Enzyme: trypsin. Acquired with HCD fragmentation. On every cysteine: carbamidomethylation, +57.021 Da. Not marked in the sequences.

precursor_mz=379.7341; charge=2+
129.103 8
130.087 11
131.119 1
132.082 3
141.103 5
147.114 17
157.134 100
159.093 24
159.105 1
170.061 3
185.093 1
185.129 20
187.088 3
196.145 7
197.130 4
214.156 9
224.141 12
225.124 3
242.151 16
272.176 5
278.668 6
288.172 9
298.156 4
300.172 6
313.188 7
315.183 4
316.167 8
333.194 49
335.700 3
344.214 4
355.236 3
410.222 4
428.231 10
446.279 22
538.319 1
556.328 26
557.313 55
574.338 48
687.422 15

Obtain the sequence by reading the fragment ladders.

Converting the precursor at m/z 379.7341 (2+) to neutral mass gives 757.454 Da.

The y series is read from the C-terminus and starts from water plus a proton (19.018):
y1 147.114: +128.096 = K
y2 333.194: +186.080 = W
y3 446.279: +113.085 = L/I
y4 574.338: +128.059 = Q
y5 687.422: +113.084 = L/I
Whole peptide (MH+) minus the last y ion: 71.04 = A

b series | from N-terminus | start H+ (1.007):
b2 185.129: +184.122 = maybe A + L/I; order not shown
b3 313.188: +128.059 = Q
From: last b ion; to: whole peptide (MH+ - H2O); difference: 427.26 = unidentified residues

ALQLWK matches; calculated mass 757.449 Da. The mass differences alone cannot distinguish L from I.

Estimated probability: 99%
Ion assignments: 157.134 is a2; 557.313 is y4-NH3; 333.194 is y2; 574.338 is y4; 556.328 is y4-H2O; 159.093 is imm W; 446.279 is y3; 185.129 is b2; 147.114 is y1; 242.151 is internal-LQ; 687.422 is y5; 130.087 is y1-NH3; 428.231 is internal-QLW; 214.156 is internal-LQ-CO; 316.167 is y2-NH3; 129.103 is y1-H2O; 313.188 is b3; 300.172 is internal-LW; 272.176 is internal-LW-CO; 344.214 is y5++; 315.183 is y2-H2O; 355.236 is internal-LQL; 335.700 is y5-NH3++